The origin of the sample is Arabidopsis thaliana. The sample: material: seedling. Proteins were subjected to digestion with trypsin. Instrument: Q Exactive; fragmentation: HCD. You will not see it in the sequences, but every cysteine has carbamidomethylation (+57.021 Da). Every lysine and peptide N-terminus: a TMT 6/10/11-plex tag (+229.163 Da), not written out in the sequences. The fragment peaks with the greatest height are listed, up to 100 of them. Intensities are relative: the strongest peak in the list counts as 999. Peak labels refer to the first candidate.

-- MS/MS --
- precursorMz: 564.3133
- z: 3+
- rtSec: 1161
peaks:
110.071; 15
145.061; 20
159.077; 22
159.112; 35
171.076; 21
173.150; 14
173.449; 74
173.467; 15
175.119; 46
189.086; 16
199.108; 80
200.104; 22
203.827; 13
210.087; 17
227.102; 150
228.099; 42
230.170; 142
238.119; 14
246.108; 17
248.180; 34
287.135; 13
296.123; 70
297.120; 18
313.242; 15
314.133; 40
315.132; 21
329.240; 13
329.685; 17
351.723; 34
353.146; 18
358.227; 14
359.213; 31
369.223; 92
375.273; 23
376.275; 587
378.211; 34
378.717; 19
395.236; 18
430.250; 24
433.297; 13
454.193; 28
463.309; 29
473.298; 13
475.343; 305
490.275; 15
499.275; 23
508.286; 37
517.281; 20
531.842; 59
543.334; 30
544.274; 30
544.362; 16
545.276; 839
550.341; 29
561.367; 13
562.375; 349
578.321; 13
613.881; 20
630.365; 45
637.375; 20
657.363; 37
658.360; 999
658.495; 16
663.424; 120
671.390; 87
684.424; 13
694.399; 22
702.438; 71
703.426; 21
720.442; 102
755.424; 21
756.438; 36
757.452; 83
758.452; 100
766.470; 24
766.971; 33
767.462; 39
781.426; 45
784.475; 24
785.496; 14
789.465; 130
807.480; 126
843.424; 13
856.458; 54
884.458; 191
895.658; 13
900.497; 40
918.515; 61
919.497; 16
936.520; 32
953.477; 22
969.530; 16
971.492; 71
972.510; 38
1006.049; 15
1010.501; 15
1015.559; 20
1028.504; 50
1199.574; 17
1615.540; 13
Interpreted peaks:
376.28,y1
475.34,y2
562.38,y3
663.42,y4
720.44,y5
807.48,y6
936.52,y7
359.21,b1
430.25,b2
545.28,b3
658.36,b4
884.46,b6
971.49,b7
1028.50,b8
544.36,y3-H2O
702.44,y5-H2O
703.43,y5-NH3
351.72,y5-H2O^2+
789.47,y6-H2O
395.24,y6-H2O^2+
918.52,y7-H2O
919.50,y7-NH3
1015.56,y8-H2O
508.29,y8-H2O^2+
953.48,b7-H2O
1010.50,b8-H2O
630.37,a4
856.46,a6
145.06,internal SG
159.08,internal GT
171.08,internal TS-H2O
189.09,internal TS
199.11,internal PE-CO
227.10,internal PE
228.10,internal SGT-H2O
246.11,internal SGT
296.12,internal PES-H2O
314.13,internal PES
230.17,intact tag
Top candidate: EADLPESGTSVK
Certainty: 0.99
Chemical formula: C67[13C]8H125N15[15N]2O26; Calculated monoisotopic mass: 1689.9191 Da; Precursor error: -0.6 ppm; Intensity explained: 75%; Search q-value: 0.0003; Observed mass: 1689.918 Da